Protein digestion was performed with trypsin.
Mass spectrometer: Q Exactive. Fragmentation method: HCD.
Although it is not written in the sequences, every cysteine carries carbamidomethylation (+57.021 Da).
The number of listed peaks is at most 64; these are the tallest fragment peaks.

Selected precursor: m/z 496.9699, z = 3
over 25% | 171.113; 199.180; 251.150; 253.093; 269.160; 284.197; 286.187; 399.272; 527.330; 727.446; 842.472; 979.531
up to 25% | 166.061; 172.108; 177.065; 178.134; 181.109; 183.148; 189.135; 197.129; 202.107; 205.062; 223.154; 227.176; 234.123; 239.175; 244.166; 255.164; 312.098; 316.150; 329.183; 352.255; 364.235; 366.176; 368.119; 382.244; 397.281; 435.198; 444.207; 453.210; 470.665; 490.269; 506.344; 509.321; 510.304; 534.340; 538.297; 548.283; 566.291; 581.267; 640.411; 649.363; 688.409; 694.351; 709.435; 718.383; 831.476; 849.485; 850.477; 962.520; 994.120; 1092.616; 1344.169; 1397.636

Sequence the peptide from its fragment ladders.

The neutral mass calculated from the precursor m/z 496.9699 and charge 3+ is 1487.888 Da.

y series read C-terminus first; origin at water plus a proton (19.018):
y(n) 189.135: +170.117 = maybe A + V, or G + L/I; order not shown
y(n) 286.187: +97.052 = P
y(n) 399.272: +113.085 = L/I
y(n) 527.330: +128.058 = Q
y(n) 640.411: +113.081 = L/I
y(n) 727.446: +87.035 = S
y(n) 842.472: +115.026 = D
y(n) 979.531: +137.059 = H
y(n) 1092.616: +113.085 = L/I
End of the y ladder to MH+: 396.28 = an unread stretch

From a start of one proton (1.007), the b ions read from the N-terminal end:
b2 171.113: +170.106 = maybe A + V, or G + L/I; order not shown
b3 284.197: +113.084 = L/I
b4 397.281: +113.084 = L/I
b(n) 849.485: +452.204 = an unread stretch

Result: <gap 170.106>LLLHDSLQLP<gap 170.117>, incomplete where a mass is shown. Each L may be isoleucine.

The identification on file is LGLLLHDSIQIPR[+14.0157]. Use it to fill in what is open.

170.106: LG, 170.106 by calculation
170.117: R[+14.0157], 170.117 by calculation
The whole peptide comes to 1487.882 Da, against 1487.888 measured.

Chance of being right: 0.90
Labelled peaks: 171.11 [b2], 172.11 [y1-NH3], 189.14 [y1], 199.18 [LL-CO internal], 223.15 [LH-CO internal], 227.18 [LL internal], 251.15 [LH internal], 253.09 [HD internal], 269.16 [y2-NH3], 284.20 [b3], 286.19 [y2], 316.15 [DSI internal], 329.18 [SIQ internal], 364.24 [LLH internal], 366.18 [LHD internal], 382.24 [y3-NH3], 397.28 [b4], 399.27 [y3], 444.21 [DSIQ internal], 453.21 [LHDS internal], 490.27 [y8++], 509.32 [y4-H2O], 510.30 [y4-NH3], 527.33 [y4], 538.30 [y9-NH3++], 640.41 [y5], 688.41 [y12++], 709.44 [y6-H2O], 727.45 [y6], 831.48 [b8-H2O], 842.47 [y7], 849.49 [b8], 979.53 [y8], 1092.62 [y9]